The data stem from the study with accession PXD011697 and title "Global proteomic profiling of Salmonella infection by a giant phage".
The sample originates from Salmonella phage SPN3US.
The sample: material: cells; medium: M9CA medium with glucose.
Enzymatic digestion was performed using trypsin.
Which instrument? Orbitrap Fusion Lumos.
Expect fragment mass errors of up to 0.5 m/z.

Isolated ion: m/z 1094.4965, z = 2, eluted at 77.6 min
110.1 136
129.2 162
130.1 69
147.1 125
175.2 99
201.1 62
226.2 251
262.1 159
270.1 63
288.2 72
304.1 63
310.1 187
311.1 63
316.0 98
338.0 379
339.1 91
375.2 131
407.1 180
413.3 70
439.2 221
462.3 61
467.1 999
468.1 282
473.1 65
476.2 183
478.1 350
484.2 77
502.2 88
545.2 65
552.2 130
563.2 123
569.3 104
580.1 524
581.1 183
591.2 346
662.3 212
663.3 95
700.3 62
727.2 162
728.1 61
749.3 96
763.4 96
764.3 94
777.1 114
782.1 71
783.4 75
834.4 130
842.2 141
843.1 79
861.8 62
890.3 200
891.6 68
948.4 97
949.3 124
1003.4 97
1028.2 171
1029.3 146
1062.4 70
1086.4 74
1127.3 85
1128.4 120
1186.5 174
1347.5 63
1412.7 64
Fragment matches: 467.1 is b4; 580.1 is b5; 338.0 is b3; 468.1 is b4 M+1; 439.2 is a4; 662.3 is y6; 310.1 is a3; 476.2 is y4; 581.1 is b5 M+1; 1028.2 is b9; 727.2 is b6; 262.1 is y2; 842.2 is b7; 110.1 is H immonium; 375.2 is y3; 552.2 is a5; 834.4 is y8; 147.1 is y1; 563.2 is b5-NH3; 948.4 is y9; 763.4 is y7; 663.3 is y6 M+1; 1127.3 is b10; 843.1 is b7 M+1; 201.1 is b2; 728.1 is b6 M+1
Proposed sequence: C(pyrocam)GHELFDGEVINATGETLDK - favoured, 75% or other - outside chance, 25%